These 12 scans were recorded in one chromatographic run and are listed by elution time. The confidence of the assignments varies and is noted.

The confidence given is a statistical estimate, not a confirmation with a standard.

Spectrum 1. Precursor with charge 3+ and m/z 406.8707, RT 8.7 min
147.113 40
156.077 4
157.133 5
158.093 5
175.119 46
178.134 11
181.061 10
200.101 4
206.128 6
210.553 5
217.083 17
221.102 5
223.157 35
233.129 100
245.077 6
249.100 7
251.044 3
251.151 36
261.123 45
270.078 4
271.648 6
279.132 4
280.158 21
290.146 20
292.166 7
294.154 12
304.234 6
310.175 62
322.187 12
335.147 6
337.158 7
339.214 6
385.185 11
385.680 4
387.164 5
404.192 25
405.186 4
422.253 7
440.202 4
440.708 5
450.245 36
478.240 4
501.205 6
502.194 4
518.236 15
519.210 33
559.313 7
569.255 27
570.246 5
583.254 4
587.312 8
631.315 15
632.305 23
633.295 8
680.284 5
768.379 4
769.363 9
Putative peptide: HLAQHLN[Deamidated]NDR
Match probability: 95%
Formula: C50H79N19O17 | Matched intensity: 41% | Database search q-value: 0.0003 | Residues whose order the peaks leave open: H1-L2
Peak annotations:
ion	m/z
y1-17	158.09
y1	175.12
a2	223.16
b2	251.15
y2	290.15
b5^2+	294.15
b3	322.19
y6^2+	385.19
y3-17	387.16
y3	404.19
a4	422.25
y7-18^2+	440.20
b4	450.25
y4-18	501.21
y4-17	502.19
y4	519.21
a5	559.31
b5	587.31
y5	632.31
y6	769.36

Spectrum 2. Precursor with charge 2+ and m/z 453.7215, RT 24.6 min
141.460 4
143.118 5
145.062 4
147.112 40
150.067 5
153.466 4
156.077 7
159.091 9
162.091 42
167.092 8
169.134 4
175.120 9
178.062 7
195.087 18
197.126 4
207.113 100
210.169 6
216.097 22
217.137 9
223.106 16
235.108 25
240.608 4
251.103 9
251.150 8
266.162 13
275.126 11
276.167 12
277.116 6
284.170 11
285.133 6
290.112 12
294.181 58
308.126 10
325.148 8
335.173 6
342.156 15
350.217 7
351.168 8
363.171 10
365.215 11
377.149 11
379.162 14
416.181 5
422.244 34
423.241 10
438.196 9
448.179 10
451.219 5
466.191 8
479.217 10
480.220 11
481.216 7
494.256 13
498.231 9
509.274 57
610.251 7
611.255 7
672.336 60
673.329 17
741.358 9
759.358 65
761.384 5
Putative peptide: FSYSGAFK
Match probability: 99%
Formula: C44H59N9O12 | Matched intensity: 57% | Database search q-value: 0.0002 | Residues whose order the peaks leave open: none
Peak annotations:
ion	m/z
int. SG	145.06
y1	147.11
a2	207.11
int. SGA	216.10
int. SY-28	223.11
b2	235.11
int. SY	251.10
int. YSG-18	290.11
y2	294.18
int. YSG	308.13
y3	365.22
int. YSGA	379.16
y4	422.24
y5	509.27
y6	672.34
y7-18	741.36
y7	759.36

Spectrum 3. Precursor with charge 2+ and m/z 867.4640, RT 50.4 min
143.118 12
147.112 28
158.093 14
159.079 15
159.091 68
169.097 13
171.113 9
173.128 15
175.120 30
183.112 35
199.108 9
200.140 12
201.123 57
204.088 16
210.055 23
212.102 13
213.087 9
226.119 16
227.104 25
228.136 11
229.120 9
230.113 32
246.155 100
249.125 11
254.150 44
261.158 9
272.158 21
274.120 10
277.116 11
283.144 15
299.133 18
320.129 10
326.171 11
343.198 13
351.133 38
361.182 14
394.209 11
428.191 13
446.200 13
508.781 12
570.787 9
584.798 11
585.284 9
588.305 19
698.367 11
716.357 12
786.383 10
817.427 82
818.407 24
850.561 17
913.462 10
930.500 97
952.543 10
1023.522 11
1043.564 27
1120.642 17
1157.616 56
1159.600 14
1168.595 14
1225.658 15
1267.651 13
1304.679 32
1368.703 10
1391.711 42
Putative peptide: ISAASFNIITQQVDAR
Match probability: 99%
Formula: C75H124N22O25 | Matched intensity: 55% | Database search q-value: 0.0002 | Residues whose order the peaks leave open: I1-S2, Q12-V13
Peak annotations:
ion	m/z
y1-17	158.09
a2	173.13
y1	175.12
b2-18	183.11
b2	201.12
int. TQ-18	212.10
int. TQ	230.11
y2	246.16
b3-18	254.15
b3	272.16
b4	343.20
y3	361.18
y5	588.31
y6-18	698.37
y6	716.36
y7	817.43
y8-17	913.46
y8	930.50
y9	1043.56
y10	1157.62
y11	1304.68
y12	1391.71

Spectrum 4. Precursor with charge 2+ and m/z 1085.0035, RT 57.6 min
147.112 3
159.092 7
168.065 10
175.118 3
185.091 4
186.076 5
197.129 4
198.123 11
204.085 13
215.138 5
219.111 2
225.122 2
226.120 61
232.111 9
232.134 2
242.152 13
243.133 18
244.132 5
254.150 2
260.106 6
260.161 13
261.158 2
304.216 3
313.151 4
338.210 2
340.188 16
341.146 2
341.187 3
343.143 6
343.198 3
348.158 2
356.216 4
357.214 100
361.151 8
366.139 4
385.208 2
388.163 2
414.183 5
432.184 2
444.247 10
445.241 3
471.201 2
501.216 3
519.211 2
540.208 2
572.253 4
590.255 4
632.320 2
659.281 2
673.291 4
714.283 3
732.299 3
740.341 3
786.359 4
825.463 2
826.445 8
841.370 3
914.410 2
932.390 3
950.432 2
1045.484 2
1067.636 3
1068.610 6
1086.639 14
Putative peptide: C[Carbamidomethyl]VTAGTSC[Carbamidomethyl]LISGWGSTSSPQL
Match probability: 90%
Formula: C90H145N25O33S2 | Matched intensity: 65% | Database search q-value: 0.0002 | Residues whose order the peaks leave open: C1-V2, G5-T6, S7-S15, T16-S17, Q20-L21
Peak annotations:
ion	m/z
Imm-W	159.09
int. SP	185.09
int. PQ-28	198.12
int. PQ	226.12
a2	232.11
y2-17	243.13
b2	260.11
y2	260.16
int. SPQ	313.15
y3-17	340.19
b3-18	343.14
y3	357.21
b3	361.15
int. SGWG	388.16
b4-18	414.18
b4	432.18
y4	444.25
b5-18	471.20
b6-18	572.25
b6	590.26
y6	632.32
b7-18	659.28
b9-18	932.39
b10-18	1045.48

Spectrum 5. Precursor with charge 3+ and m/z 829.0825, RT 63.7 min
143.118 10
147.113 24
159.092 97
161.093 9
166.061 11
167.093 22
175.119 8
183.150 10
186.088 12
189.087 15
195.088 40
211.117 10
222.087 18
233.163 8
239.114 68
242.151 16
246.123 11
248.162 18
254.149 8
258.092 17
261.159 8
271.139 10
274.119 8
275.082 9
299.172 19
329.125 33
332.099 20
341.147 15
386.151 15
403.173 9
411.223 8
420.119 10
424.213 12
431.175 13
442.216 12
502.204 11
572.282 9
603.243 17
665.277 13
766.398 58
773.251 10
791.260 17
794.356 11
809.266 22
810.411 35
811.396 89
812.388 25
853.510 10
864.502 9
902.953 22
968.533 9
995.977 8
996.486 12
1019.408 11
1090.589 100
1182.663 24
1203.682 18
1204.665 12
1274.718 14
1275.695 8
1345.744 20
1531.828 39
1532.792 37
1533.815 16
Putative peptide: THPDQFNLWYTLDRPPIGWK selected as M+1
Match probability: 35%
Alternatives: THPDQFN[Deamidated]LWYTLDRPPIGWK (30%); THPDQ[Deamidated]FNLWYTLDRPPIGWK (20%)
Peak annotations under the best match:
ion	m/z
y1	147.11
Imm-W	159.09
a2	211.12
b2	239.11
int. PDQ	341.15
y12^2+	766.40
y7	853.51
y8	968.53
y10	1182.66
y11	1345.74
y12	1531.83

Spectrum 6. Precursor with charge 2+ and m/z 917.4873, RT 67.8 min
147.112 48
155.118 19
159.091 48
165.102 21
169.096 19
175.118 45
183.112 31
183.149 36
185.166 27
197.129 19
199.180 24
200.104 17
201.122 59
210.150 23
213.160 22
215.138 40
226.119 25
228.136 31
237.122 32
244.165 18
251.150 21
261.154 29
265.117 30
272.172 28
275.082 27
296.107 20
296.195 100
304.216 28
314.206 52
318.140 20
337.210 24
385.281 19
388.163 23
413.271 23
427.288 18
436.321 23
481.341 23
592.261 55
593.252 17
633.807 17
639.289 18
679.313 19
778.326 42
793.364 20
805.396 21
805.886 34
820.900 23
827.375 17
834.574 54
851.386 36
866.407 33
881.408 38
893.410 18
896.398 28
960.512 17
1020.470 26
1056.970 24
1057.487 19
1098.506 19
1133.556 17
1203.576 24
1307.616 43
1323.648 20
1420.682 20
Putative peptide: VTIVLSSLELWSDENK selected as M+1
Match probability: 99%
Formula: C82H133N19O28 | Matched intensity: 36% | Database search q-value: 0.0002 | Residues whose order the peaks leave open: V1-T2, E9-L10, S12-E14
Peak annotations:
ion	m/z
y1	147.11
Imm-W	159.09
b2-18	183.11
b2	201.12
y2	261.15
b3-18	296.20
b3	314.21
a4	385.28
b4	413.27
int. TIVL	427.29
y5	592.26
y6	778.33
y8	1020.47
y9	1133.56
y10-17	1203.58
y11	1307.62
y12	1420.68

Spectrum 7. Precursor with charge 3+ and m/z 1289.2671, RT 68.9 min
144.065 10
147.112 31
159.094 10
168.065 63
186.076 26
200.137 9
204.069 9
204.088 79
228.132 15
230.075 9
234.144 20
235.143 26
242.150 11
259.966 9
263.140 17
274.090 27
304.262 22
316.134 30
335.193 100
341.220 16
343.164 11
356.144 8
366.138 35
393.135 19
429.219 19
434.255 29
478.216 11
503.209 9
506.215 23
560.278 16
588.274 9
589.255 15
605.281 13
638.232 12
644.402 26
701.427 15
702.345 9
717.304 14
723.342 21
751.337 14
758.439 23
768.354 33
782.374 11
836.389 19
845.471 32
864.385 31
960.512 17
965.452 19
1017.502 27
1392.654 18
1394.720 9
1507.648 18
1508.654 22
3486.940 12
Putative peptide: YVYDNLITPAM[Oxidation]IC[Carbamidomethyl]AGFLQGNVDSC[Carbamidomethyl]QGDSGGPLVTSK selected as M+2
Match probability: 45%
Alternatives: YVYDNLITPAM[Oxidation]IC[Carbamidomethyl]AGFLQGN[Deamidated]VDSC[Carbamidomethyl]QGDSGGPLVTSK selected as M+1 (25%); YVYDNLITPAM[Oxidation]IC[Carbamidomethyl]AGFLQ[Deamidated]GNVDSC[Carbamidomethyl]QGDSGGPLVTSK selected as M+1 (10%)
The extra dalton could be deamidation or an isotope peak.
Peak annotations under the best match:
ion	m/z
y1	147.11
y3-18^2+	159.09
int. NL-28	200.14
int. NL	228.13
int. DN	230.08
y2	234.14
a2	235.14
int. LQ	242.15
b2	263.14
int. PAM[Oxidation]	316.13
y3	335.19
int. NLI	341.22
int. PAM[Oxidation]I	429.22
y4	434.26
y6	644.40
y7	701.43
b6-17	751.34
y8	758.44
b6	768.35
y9	845.47
y10	960.51
b8-17	965.45
y11	1017.50
y14	1392.65
y15	1507.65
y15 iso1	1508.65

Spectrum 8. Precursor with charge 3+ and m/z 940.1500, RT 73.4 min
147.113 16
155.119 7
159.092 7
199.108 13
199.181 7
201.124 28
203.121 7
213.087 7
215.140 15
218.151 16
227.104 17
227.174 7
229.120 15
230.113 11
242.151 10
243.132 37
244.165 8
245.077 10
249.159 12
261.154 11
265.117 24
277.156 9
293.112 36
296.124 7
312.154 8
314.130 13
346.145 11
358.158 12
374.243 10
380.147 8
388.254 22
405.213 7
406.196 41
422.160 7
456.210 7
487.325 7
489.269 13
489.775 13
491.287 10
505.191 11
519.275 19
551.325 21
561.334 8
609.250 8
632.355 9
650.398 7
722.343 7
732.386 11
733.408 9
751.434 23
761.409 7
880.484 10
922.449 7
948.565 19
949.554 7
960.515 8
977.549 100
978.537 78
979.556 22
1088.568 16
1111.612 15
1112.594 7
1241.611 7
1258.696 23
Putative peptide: LEYILTQTYDIEDLQPESLYGLAK selected as M+3
Match probability: 90%
Formula: C129H199N27O43 | Matched intensity: 63% | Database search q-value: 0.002 | Residues whose order the peaks leave open: L1-E2, Q7-Q15, S18-L19, G21-L22
Peak annotations:
ion	m/z
y1	147.11
int. PE-28	199.11
int. IL-28	199.18
y2-17	201.12
a2	215.14
y2	218.15
int. PE	227.10
int. IL	227.17
int. DI	229.12
int. TQ	230.11
int. LQ	242.15
b2	243.13
int. ED	245.08
int. YI-28	249.16
int. TY	265.12
int. YI	277.16
int. EY	293.11
int. DIE	358.16
int. TYD	380.15
y4	388.25
int. YGLA	405.21
b3	406.20
y9^2+	489.27
y9^2+ iso1	489.78
a4	491.29
b4	519.28
y5	551.33
b5	632.36
b6	733.41
y7	751.43
y8	880.48
y9-17	960.52
y9	977.55
y10-17	1088.57

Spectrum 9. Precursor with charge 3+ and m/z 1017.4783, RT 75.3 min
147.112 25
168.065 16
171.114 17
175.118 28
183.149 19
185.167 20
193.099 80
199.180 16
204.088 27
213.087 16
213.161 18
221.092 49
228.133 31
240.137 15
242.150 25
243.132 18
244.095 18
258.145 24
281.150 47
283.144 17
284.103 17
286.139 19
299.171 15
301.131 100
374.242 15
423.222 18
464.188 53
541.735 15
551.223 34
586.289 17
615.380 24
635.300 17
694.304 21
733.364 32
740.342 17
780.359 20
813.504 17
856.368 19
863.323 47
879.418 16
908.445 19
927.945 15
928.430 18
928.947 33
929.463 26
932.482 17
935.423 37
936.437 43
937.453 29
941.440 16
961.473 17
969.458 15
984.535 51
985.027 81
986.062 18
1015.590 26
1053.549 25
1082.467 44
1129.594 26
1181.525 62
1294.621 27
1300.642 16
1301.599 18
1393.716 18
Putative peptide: YHYSPTEGFVLVTC[Carbamidomethyl]DDLRPDSFLGYV
Match probability: 90%
Formula: C140H200N32O43S | Matched intensity: 25% | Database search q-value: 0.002 | Residues whose order the peaks leave open: Y1-H2, P5-F9, V12-L17, R18-G24, Y25-V26
Peak annotations:
ion	m/z
y2	281.15
int. SPT	286.14
b2	301.13
b3	464.19
b9^2+	541.74
b4	551.22
y8-18	879.42
y9	1053.55
b9	1082.47
b10	1181.53
b11	1294.62

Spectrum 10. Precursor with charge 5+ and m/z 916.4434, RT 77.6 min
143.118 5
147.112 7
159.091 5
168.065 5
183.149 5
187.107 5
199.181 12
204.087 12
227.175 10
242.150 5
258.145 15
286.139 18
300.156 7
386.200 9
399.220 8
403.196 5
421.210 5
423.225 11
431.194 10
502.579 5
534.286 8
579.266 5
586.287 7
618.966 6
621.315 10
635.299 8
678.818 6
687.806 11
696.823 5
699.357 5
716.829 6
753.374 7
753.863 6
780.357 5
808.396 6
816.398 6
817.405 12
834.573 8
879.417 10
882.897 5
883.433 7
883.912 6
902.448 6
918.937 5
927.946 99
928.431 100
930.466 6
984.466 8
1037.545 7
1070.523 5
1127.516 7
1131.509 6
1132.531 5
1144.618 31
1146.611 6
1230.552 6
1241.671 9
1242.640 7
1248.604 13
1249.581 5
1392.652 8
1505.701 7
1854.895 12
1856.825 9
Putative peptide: LIM[Oxidation]YSAHDTTVSGLQMALDVYN[Deamidated]GLLPPYASC[Carbamidomethyl]HLTELYFEK
Match probability: 80%
Alternatives: LIM[Oxidation]YSAHDTTVSGLQMALDVYNGLLPPYASC[Carbamidomethyl]HLTELYFEK selected as M+1 (5%)
The extra dalton could be deamidation or an isotope peak.
Peak annotations under the best match:
ion	m/z
y1	147.11
a2	199.18
b2	227.18
y2-18	258.15
int. N[Deamidated]GL	286.14
int. ALD	300.16
y3	423.23
int. MALD	431.19
y4	586.29
y15^3+	618.97
b13^2+	696.82
b14^2+	753.37
b15-18^2+	808.40
b15^2+	817.41
y14^2+	879.42
b8-64	883.43
y15-18^2+	918.94
y15^2+	927.95
y16^2+	984.47
b10-18	1131.51
b11	1248.60
b23^2+	1249.58
b13	1392.65
b14	1505.70
y15	1854.90

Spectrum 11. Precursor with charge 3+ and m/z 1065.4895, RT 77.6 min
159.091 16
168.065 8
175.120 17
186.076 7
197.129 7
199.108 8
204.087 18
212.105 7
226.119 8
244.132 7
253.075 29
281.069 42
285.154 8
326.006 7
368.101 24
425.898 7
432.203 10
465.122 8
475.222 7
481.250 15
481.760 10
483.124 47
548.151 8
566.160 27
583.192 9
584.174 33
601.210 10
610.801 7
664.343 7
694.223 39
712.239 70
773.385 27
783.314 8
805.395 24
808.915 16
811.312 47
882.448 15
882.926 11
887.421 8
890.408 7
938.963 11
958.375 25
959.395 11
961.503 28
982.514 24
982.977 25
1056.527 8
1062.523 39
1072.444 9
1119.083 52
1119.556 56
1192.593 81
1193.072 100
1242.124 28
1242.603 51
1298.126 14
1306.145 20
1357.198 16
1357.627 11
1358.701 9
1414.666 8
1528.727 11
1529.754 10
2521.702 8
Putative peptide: C[Pyro-carbamidomethyl]HSDTQVFLC[Carbamidomethyl]SLFAPVC[Carbamidomethyl]LDRPIYPC[Carbamidomethyl]R
Match probability: 75%
Peak annotations:
ion	m/z
y1	175.12
int. PV	197.13
a2	253.08
b2	281.07
b3	368.10
y3	432.20
b4-18	465.12
y7^2+	481.25
b4	483.12
b5-18	566.16
b5	584.17
b6-18	694.22
b6	712.24
y12^2+	773.39
a7	783.31
y6	805.40
y13^2+	808.92
b7	811.31
y14^2+	882.45
b8	958.38
y7	961.50
y16^2+	982.51
y17^2+	1062.52
y19^2+	1192.59
y20^2+	1242.12
y21^2+	1306.15
y12-17	1528.73

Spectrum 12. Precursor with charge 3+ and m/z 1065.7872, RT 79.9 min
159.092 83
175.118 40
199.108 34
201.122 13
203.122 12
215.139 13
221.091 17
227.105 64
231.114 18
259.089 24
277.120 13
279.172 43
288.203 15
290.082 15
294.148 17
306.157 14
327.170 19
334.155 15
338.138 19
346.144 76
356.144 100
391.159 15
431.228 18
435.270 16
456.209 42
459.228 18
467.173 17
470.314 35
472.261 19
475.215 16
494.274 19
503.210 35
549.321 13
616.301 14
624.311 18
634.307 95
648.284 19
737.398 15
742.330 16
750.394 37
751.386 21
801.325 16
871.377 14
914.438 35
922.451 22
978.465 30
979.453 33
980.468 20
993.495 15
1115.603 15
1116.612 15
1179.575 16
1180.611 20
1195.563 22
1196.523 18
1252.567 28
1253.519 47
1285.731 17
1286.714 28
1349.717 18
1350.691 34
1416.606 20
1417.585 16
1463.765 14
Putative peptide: WFFNFETGEC[Carbamidomethyl]ELFAYGGC[Carbamidomethyl]GGN[Deamidated]SNNFLR selected as M+1
Match probability: 80%
Alternatives: WFFNFETGEC[Carbamidomethyl]ELFAYGGC[Carbamidomethyl]GGNSN[Deamidated]NFLR selected as M+1 (10%)
Peak annotations under the best match:
ion	m/z
Imm-W	159.09
y1	175.12
y2	288.20
a2	306.16
b2	334.16
int. NFE	391.16
y3	435.27
y4	549.32
b5	742.33
y6	750.39
b6	871.38
y8	922.45
y9	979.45
y11	1196.52
y12	1253.52
y13	1416.61

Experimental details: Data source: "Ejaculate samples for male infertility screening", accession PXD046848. The sample was taken from Homo sapiens. Conditions of this sample: material: seminal plasma; clinical group: healthy normozoospermic fertile. The digesting enzyme was trypsin. Spectra from Q Exactive HF.